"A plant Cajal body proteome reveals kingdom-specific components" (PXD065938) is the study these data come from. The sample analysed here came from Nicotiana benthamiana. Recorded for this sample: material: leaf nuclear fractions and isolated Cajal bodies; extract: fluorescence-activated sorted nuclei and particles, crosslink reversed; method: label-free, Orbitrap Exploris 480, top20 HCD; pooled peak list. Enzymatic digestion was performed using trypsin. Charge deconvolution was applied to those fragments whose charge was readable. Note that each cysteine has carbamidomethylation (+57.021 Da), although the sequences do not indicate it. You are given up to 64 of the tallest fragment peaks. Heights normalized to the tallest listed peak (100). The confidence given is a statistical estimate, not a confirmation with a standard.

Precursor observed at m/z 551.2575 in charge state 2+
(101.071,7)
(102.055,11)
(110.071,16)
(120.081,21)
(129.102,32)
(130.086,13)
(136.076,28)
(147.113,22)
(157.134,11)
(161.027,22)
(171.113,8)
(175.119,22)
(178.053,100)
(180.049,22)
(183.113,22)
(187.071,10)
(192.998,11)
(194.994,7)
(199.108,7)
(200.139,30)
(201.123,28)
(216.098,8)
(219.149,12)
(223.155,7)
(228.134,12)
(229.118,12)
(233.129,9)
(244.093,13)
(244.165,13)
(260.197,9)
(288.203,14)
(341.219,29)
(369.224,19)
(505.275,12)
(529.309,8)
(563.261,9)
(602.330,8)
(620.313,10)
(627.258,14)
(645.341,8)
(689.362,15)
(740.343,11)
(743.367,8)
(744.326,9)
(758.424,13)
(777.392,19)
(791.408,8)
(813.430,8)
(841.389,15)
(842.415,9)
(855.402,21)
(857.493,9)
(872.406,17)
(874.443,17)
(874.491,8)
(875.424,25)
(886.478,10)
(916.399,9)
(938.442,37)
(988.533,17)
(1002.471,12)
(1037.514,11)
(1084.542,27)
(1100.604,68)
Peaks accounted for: 938.442 = y8, 136.076 = immonium Y, 175.119 = y1, 777.392 = y7-CH4SO, 874.443 = y8-CH4SO, 841.389 = y7, 627.258 = y5, 740.343 = y6, 233.129 = a2, 563.261 = y5-CH4SO
ID: YPTLSM[+15.9949]M[+15.9949]AR (very likely, 90%)
PTMs: oxidation on M6 and oxidation on M7 | Chemical formula: C46H76N12O15S2 | Precursor mass error: +0.9 ppm | Bonds covered: 5 of 8 | Source protein: Zinc finger BED domain-containing protein RICESLEEPER 1 (LOC107788734, A0A1S3ZNI7) | Precursor neutral mass: 1100.500 Da